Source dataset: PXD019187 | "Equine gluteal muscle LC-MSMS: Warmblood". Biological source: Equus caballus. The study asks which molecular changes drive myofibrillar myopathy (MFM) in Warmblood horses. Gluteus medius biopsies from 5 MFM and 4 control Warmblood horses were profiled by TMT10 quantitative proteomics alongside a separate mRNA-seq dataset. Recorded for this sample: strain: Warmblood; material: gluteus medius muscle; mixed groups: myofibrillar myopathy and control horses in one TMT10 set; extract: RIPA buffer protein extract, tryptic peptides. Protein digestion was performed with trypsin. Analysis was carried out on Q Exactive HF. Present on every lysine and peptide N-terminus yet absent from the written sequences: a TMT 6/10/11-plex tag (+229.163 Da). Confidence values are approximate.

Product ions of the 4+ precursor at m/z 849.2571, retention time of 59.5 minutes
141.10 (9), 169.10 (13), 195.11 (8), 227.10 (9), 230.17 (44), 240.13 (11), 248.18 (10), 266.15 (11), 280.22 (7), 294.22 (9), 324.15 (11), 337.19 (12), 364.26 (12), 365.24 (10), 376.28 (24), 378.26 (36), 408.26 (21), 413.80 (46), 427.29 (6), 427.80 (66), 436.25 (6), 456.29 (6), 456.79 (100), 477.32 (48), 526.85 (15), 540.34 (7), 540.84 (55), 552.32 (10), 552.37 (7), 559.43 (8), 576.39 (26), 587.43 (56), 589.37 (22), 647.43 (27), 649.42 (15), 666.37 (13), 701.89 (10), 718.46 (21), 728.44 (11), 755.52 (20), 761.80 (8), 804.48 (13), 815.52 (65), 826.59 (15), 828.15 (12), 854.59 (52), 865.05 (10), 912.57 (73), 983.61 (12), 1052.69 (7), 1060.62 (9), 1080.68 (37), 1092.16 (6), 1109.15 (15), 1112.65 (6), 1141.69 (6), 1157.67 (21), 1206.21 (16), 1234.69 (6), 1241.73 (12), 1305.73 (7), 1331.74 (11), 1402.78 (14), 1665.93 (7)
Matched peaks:
mz,ion
141.10,int(PA-CO)
169.10,int(PA)
195.11,int(PP)
227.10,int(PE)
230.17,whole tag
240.13,int(PAA)
266.15,int(APP)
294.22,b(1)(2+)
324.15,int(PEP)
337.19,int(APPA)
376.28,y(1)
378.26,b(3)(2+)
408.26,y(6)(2+)
427.80,b(4)(2+)
436.25,int(PPAAV)
456.79,y(7)(2+)
477.32,y(2)
540.84,b(6)(2+)
552.37,int(PPK)
559.43,a(1)
576.39,y(3)
587.43,b(1)
589.37,b(7)(2+)
647.43,y(4)
649.42,int(PPPK)
718.46,y(5)
728.44,b(14)(3+)
755.52,b(3)
804.48,b(16)(3+)
815.52,y(6)
826.59,a(4)
828.15,b(17)(3+)
854.59,b(4)
865.05,b(10)(2+)
912.57,y(7)
983.61,y(8)
1052.69,a(6)
1060.62,y(16)(2+)
1080.68,b(6)
1092.16,b(14)(2+)
1109.15,y(17)(2+)
1112.65,y(9)
1141.69,b(15)(2+)
1157.67,y(18)(2+)
1206.21,b(16)(2+)
1241.73,b(17)(2+)
1665.93,y(14)
Putative peptide: KPAVPEPPPKPVEEVEAPPAAVTK (very high, 99%)
Chemical formula: C146[13C]16H265N31[15N]4O42 | Matched intensity: 85% | From protein: Titin (TTN, A0A5F5PKC5) | Observed mass: 3392.999 Da